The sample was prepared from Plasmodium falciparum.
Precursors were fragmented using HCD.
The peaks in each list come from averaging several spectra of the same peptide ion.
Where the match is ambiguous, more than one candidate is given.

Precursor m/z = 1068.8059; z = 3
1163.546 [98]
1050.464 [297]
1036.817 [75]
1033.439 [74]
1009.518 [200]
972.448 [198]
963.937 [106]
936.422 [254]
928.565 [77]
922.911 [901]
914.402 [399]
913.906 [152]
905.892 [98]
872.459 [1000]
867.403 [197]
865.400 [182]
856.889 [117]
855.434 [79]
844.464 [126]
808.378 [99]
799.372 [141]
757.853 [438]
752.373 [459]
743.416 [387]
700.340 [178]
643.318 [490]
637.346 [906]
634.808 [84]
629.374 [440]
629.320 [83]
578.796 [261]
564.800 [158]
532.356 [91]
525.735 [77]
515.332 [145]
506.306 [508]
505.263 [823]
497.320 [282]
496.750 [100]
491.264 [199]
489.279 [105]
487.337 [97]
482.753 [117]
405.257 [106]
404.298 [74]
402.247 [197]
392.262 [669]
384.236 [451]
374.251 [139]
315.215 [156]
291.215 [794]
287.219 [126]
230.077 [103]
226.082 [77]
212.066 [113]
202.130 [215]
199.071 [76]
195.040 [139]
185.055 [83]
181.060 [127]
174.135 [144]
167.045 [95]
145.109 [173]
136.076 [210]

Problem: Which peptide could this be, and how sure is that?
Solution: (+144.10)-GISLNNEHFENDTNDVLNS(+79.97)DDMNTK(+144.10) (confidence 99%)

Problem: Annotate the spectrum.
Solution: 872.46 [b7] | 637.35 [y4] | 922.91 [b15^2] | 505.26 [b8^2] | 291.22 [y1] | 392.26 [y2] | 506.31 [y3] | 643.32 [b10^2] | 752.37 [y5] | 384.24 [b3-18] | 629.37 [b5] | 757.85 [b12^2] | 914.40 [b15-17^2] | 743.42 [b6] | 1050.46 [y8-98] | 497.32 [b4-18] | 578.80 [b9^2] | 936.42 [y7-98] | 202.13 [b1] | 1009.52 [b8] | 972.45 [b16^2] | 402.25 [b3] | 867.40 [y6] | 865.40 [b14^2] | 700.34 [b11^2] | 145.11 [intact tag] | 315.22 [b2] | 913.91 [b15-18^2] | 515.33 [b4] | 174.14 [a1] | 799.37 [b13-18^2] | 374.25 [a3] | 844.46 [a7] | 287.22 [a2] | 856.89 [b14-17^2] | 963.94 [b16-17^2] | 489.28 [y3-17] | 230.08 [internal ND] | 496.75 [b8-17^2] | 808.38 [b13^2] | 1163.55 [y9-98] | 487.34 [a4] | 634.81 [b10-17^2] | 855.43 [b7-17] | 525.74 [y8-98^2]

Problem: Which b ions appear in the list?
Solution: b1, b2, b3, b4, b5, b6, b7, b8, b9, b10, b11, b12, b13, b14, b15 and b16.

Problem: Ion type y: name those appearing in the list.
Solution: y1, y2, y3, y4, y5 and y6.